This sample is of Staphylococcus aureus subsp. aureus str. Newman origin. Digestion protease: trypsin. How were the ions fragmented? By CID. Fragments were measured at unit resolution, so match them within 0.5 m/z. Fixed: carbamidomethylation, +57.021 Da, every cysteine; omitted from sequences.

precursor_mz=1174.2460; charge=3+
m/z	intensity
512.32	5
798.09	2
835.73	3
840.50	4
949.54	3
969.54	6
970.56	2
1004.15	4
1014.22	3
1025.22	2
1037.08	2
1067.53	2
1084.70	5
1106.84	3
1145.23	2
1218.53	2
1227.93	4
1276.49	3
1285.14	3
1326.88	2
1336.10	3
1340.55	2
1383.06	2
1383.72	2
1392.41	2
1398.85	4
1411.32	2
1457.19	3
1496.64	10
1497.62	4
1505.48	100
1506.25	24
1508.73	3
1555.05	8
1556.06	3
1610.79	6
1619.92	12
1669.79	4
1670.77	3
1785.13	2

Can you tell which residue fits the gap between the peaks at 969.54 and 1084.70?
The gap amounts to 115.16; the matching residue is aspartate (D) at residue mass 115.03.

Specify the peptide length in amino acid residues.
Number of residues: 30.

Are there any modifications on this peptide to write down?
Yes. Reportable: a heavy SILAC label on K2, a heavy SILAC label on K26 and a heavy SILAC label on R30.

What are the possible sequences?
FK(+8.01)EVPELTDEIANELDAEANTVDEYK(+8.01)ENLR(+10.01)
Match confidence: confident
Alternative assignments: none

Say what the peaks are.
ion	m/z
y(26)(2+)	1505.48
y(26)-18(2+) or y(26)-17(2+)	1496.64
y(27)(2+)	1555.05
y(7)	969.54
b(4)	512.32
y(8)	1084.70
y(11)	1398.85
y(14)	1669.79
y(26)(3+)	1004.15
y(6)	840.50
y(21)(2+)	1227.93
y(19)(2+)	1106.84
y(22)(2+)	1285.14
y(16)(2+)	949.54
y(14)(2+)	835.73
y(17)(2+)	1014.22
y(14) 13C	1670.77
y(7) 13C	970.56
y(23)-18(2+)	1326.88

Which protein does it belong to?
Trigger factor (tig, A6QHK9), residues 244 to 273.

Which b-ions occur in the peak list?
b4.